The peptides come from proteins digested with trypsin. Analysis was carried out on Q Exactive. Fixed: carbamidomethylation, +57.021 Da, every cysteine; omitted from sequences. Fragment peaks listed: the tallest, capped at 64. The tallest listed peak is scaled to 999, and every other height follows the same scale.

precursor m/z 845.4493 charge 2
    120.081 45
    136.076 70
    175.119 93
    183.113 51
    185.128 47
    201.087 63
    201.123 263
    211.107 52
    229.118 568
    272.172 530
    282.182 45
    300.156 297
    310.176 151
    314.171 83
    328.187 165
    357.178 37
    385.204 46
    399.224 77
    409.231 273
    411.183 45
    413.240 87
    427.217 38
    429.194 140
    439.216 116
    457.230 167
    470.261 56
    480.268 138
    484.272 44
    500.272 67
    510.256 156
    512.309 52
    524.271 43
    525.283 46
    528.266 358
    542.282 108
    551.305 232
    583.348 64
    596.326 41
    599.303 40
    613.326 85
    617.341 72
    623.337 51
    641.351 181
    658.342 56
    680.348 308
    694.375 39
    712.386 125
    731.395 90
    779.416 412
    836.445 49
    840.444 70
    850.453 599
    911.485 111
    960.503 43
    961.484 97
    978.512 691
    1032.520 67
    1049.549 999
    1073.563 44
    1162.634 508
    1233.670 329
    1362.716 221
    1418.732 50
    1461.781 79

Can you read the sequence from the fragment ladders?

Neutral mass 1688.884 Da (precursor m/z 845.4493, 2+).

The y-ion series, read from the C-terminus, with a start of 19.018 (water plus a proton):
y1 175.119: +156.101 = R
y2 272.172: +97.053 = P
y3 409.231: +137.059 = H
y4 480.268: +71.037 = A
y5 551.305: +71.037 = A
y6 680.348: +129.043 = E
y7 779.416: +99.068 = V
y8 850.453: +71.037 = A
y9 978.512: +128.059 = Q
y10 1049.549: +71.037 = A
y11 1162.634: +113.085 = L/I
y12 1233.670: +71.036 = A
y13 1362.716: +129.046 = E
y14 1461.781: +99.065 = V
Spacing between the final y ion and MH+: 228.11 = a gap that fits D + L/I, or E + V, or M + P (order open)

b ladder (N-terminus first), start = proton (1.007):
b2 229.118: +228.111 = a gap that fits D + L/I, or E + V, or M + P (order open)
b3 328.187: +99.069 = V
b4 457.230: +129.043 = E
b5 528.266: +71.036 = A
b6 641.351: +113.085 = L/I
b7 712.386: +71.035 = A
b8 840.444: +128.058 = Q
b9 911.485: +71.041 = A
b 1418.732: +507.247 = unidentified residues
Step from the final b ion to the whole peptide (MH+ - H2O): 253.15 = a gap that fits P + R (order open)

What the steps support is <gap 228.111>VEALAQAVEAAHPR; they leave the rest open. Leu and Ile weigh the same, so both are written L.

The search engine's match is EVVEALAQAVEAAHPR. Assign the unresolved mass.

EV weighs 228.111, for the gap of 228.111.
Total: 1688.885 Da calculated, 1688.884 Da from the precursor.

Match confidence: very high
Annotated peaks:
y10 1049.549
y9 978.512
y8 850.453
b2 229.118
y2 272.172
y11 1162.634
y7 779.416
b5 528.266
y12 1233.670
y6 680.348
int VEA 300.156
y3 409.231
a2 201.123
y5 551.305
y13 1362.716
b6 641.351
b4 457.230
b3 328.187
b5-H2O 510.256
b3-H2O 310.176
y4 480.268
b7 712.386
b4-H2O 439.216
b9 911.485
y9-NH3 961.484
y1 175.119
y14++ 731.395
int VEAL 413.240
int EAL 314.171
y14 1461.781
int VVEA 399.224
y12++ 617.341
b8 840.444
a5 500.272
y10-NH3 1032.520
int EA 201.087
b2-H2O 211.107
b6-H2O 623.337
b14 1418.732
p-H2O++ 836.445
int AL 185.128
y10++ 525.283
y9-H2O 960.503
b7-H2O 694.375